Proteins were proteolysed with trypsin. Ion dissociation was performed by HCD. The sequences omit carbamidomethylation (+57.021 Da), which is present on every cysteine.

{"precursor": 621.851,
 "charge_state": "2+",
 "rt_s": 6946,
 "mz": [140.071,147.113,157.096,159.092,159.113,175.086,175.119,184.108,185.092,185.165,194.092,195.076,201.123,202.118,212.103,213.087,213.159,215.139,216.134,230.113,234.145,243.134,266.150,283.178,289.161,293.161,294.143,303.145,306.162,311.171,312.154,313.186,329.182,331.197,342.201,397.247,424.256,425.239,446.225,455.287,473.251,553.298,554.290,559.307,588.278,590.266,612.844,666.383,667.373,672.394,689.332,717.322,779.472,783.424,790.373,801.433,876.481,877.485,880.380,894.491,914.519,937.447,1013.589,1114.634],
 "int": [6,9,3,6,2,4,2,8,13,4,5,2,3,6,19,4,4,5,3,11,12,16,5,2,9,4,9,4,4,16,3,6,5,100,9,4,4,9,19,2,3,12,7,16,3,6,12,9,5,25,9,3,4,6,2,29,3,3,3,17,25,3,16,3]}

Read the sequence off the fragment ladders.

For the precursor at m/z 621.851 in charge state 2+, the neutral mass is 1241.687 Da.

y-ion ladder, read starting at the C-terminus, from H2O plus a proton (19.018):
y1 147.113: +128.095 = K
y2 234.145: +87.032 = S
y3 331.197: +97.052 = P
y4 446.225: +115.028 = D
y5 559.307: +113.082 = L/I
y6 672.394: +113.087 = L/I
y7 801.433: +129.039 = E
y8 914.519: +113.086 = L/I
y9 1013.589: +99.070 = V
y10 1114.634: +101.045 = T
Spacing between the final y ion and MH+: 128.06 = Q

The b ladder begins at 1.007 (a proton) and is read from the N-terminus:
b2 230.113: +229.106 = possibly Q + T
b3 329.182: +99.069 = V

Match = QTVLEIIDPSK, mass (calc.) = 1241.687 Da. The steps do not tell L from I, so the letters chosen there are not shown by the ladders.

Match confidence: 0.99
Peak annotations: 147.11: y1; 157.10: PS-CO internal; 185.09: PS internal; 185.17: VL-CO internal; 201.12: TV internal; 202.12: a2; 212.10: b2-H2O; 213.09: b2-NH3; 213.16: VL internal; 215.14: LE-CO internal; 216.13: y2-H2O; 230.11: b2; 234.15: y2; 243.13: LE internal; 311.17: b3-H2O; 312.15: b3-NH3; 313.19: y3-H2O; 329.18: b3; 331.20: y3; 342.20: VLE internal; 424.26: b4-H2O; 425.24: b4-NH3; 446.23: y4; 455.29: VLEI internal; 553.30: b5-H2O; 559.31: y5; 612.84: precursor-H2O^2; 666.38: b6-H2O; 672.39: y6; 779.47: b7-H2O; 783.42: y7-H2O; 801.43: y7; 894.49: b8-H2O; 914.52: y8; 1013.59: y9; 1114.63: y10